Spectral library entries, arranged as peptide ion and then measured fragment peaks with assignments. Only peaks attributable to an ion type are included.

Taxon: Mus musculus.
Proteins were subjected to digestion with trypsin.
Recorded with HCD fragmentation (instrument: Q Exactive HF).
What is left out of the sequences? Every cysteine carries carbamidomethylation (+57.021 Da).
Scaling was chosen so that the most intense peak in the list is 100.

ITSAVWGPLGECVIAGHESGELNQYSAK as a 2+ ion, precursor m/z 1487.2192
110.071 38 Imm-H
129.102 29 y1-H2O
147.112 40 y1
159.091 23 Imm-W
215.139 26 b2
258.144 22 internal SAV
260.123 29 internal TSA
284.158 28 b3-H2O
305.181 65 y3
355.197 66 b4-H2O
359.192 97 internal TSAV
373.208 76 b4
444.280 40 a5
454.271 28 b5-H2O
468.244 75 y4
472.276 74 b5
596.300 37 y5
640.337 32 b6-H2O
658.358 53 b6
697.369 25 b7-H2O
710.345 71 y6
715.378 52 b7
823.432 54 y7
1009.495 30 y9
1096.526 57 y10
1130.038 44 y21++
1158.558 80 y22++
1251.593 65 y23++
1362.621 41 y12
1419.645 86 y13
1478.693 24 precursor-NH3++
1490.685 100 y14
1603.772 37 y15
1862.859 21 y17
ID confidence: 0.99

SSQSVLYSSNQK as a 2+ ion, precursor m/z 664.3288
101.071 64 Imm-Q
129.102 30 y1-H2O
136.075 19 Imm-Y
147.076 12 a2
147.113 11 y1
157.061 10 b2-H2O
175.071 17 b2
258.144 9 y2-NH3
285.119 19 b3-H2O
297.154 23 internal QSV-H2O
303.129 14 b3
315.166 16 internal QSV
372.149 40 b4-H2O
389.210 17 y3
390.161 16 b4
471.219 20 b5-H2O
476.246 21 y4
563.278 59 y5
568.294 9 y10-H2O++
726.339 70 y6
839.424 100 y7
938.488 25 y8
1025.526 40 y9
ID confidence: 0.99